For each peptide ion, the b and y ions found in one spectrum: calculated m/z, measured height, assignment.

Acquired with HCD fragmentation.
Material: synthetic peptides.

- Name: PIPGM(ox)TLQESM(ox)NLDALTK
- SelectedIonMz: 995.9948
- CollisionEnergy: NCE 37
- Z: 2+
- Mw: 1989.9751
"Peak m/z","int","Ion"
"147.113","42","y1"
"211.144","36","b2"
"248.160","100","y2"
"361.245","42","y3"
"432.282","70","y4"
"547.309","37","y5"
"660.393","13","y6"
"774.436","18","y7"
"1008.503","27","y9"
"1137.546","17","y10"
"1265.604","16","y11"
"1378.688","7","y12"
"1479.736","6","y13"
//

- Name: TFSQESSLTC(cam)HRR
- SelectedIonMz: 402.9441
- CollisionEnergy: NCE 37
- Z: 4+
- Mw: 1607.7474
"Peak m/z","int","Ion"
"175.119","100","y1"
"234.643","4","y3^2"
"249.123","75","b2"
"314.658","14","y4^2"
"336.155","13","b3"
"365.182","85","y5^2"
"421.724","57","y6^2"
"464.214","4","b4"
"465.240","96","y7^2"
"508.756","61","y8^2"
"573.278","21","y9^2"
"628.310","4","y4"
"729.357","4","y5"
//

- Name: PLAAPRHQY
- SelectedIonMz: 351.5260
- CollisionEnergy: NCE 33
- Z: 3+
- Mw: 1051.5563
"Peak m/z","int","Ion"
"182.081","41","y1"
"211.144","28","b2"
"282.181","18","b3"
"303.690","6","b6^2"
"310.140","6","y2"
"350.680","33","y5^2"
"353.218","10","b4"
"372.219","9","b7^2"
"386.198","13","y6^2"
"421.717","9","y7^2"
"447.199","15","y3"
"603.300","8","y4"
"606.372","14","b6"
"700.353","100","y5"
"743.431","4","b7"
"771.390","54","y6"
"842.427","65","y7"
//